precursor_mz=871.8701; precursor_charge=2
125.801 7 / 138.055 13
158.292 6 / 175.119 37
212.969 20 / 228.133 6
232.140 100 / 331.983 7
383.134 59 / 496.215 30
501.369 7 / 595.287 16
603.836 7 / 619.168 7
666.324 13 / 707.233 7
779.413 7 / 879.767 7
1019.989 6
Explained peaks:
mz,ion
175.12,y1 +R
232.14,y2 +G
383.13,y3 +C[Trioxidation]
496.22,y4 +L
595.29,y5 +V
666.32,y6 +A
779.41,y7 +L
707.23,b7
619.17,b6-NH3
Candidate: DGDNSM[Oxidation]AQELAVLC[Trioxidation]GR
Confidence in the match: fairly confident
Could also be: nothing close
PTMs: oxidation on M6 and trioxidation on C14
Formula: C66H111N21O30S2
Calculated mass: 1741.7247 Da
Mass error: +0.5 ppm
Intensity explained: 76%
Bond coverage: 8 of 15
From protein: Cubilin (CUBN, F1MKV7)
Position in protein: 2038-2053
Taxon: Bos taurus
Residues whose order the peaks leave open: D1-A7, Q8-E9

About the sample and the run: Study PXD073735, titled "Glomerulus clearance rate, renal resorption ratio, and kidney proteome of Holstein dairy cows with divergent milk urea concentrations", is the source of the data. organism=Bos taurus. Conditions of this sample: strain: German Holstein; material: kidney cortex and medulla; medium: total mixed ration, 15% crude protein. Proteins were digested with trypsin. The instrument in this experiment was Q Exactive HF.